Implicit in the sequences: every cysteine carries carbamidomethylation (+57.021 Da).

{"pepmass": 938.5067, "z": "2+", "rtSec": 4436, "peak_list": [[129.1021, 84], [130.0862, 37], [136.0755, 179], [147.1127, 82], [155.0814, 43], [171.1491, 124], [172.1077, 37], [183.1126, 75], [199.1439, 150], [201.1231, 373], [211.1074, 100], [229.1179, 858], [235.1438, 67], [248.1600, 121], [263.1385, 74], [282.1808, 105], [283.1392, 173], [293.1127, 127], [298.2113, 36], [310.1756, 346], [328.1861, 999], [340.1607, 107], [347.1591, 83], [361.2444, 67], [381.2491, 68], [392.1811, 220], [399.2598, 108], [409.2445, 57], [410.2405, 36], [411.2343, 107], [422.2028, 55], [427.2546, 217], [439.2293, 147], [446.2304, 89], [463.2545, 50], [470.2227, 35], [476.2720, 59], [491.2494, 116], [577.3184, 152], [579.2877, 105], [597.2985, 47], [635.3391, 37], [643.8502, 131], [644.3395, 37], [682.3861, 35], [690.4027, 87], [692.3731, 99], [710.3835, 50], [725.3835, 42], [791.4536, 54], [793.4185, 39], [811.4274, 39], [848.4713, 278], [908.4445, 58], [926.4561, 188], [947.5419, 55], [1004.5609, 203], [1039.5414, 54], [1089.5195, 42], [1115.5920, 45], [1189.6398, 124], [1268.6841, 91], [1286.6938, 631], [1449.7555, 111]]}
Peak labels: 147.11 (y1) | 248.16 (y2) | 361.24 (y3) | 476.27 (y4) | 577.32 (y5) | 690.40 (y6) | 791.45 (y7) | 848.47 (y8) | 947.54 (y9) | 1004.56 (y10) | 1189.64 (y12) | 1286.69 (y13) | 643.85 (y13++) | 1449.76 (y14) | 725.38 (y14++) | 229.12 (b2) | 328.19 (b3) | 427.25 (b4) | 129.10 (y1-H2O) | 130.09 (y1-NH3) | 1115.59 (y11-NH3) | 1268.68 (y13-H2O) | 635.34 (y13-NH3++) | 211.11 (b2-H2O) | 310.18 (b3-H2O) | 409.24 (b4-H2O) | 201.12 (a2) | 399.26 (a4) | 155.08 (int(PG)) | 171.15 (int(VV-CO)) | 199.14 (int(VV)) | 235.14 (int(VY-CO)) | 263.14 (int(VY)) | 283.14 (int(PGQ)) | 298.21 (int(VVV)) | 340.16 (int(PGQG)) | 439.23 (int(PGQGV)) | 136.08 (immonium Y)
Proposed peptide: EVVVYPGQGVGTITDITK 0.99
Modified residues: none | Calculated mass: 1874.9989 Da | Bonds covered: 15 of 17 | From protein: Transcriptional regulator, putative (TDE_2290, Q73KC8) | Protein positions: 11-28 | Species: Treponema denticola | Observed mass: 1874.999 Da

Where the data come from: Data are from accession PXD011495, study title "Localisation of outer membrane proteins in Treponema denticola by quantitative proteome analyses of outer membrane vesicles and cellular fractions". This sample is of Treponema denticola ATCC 35405 origin. Sample details: strain: ATCC 35405. The digest was prepared with trypsin. Acquisition instrument: Q Exactive.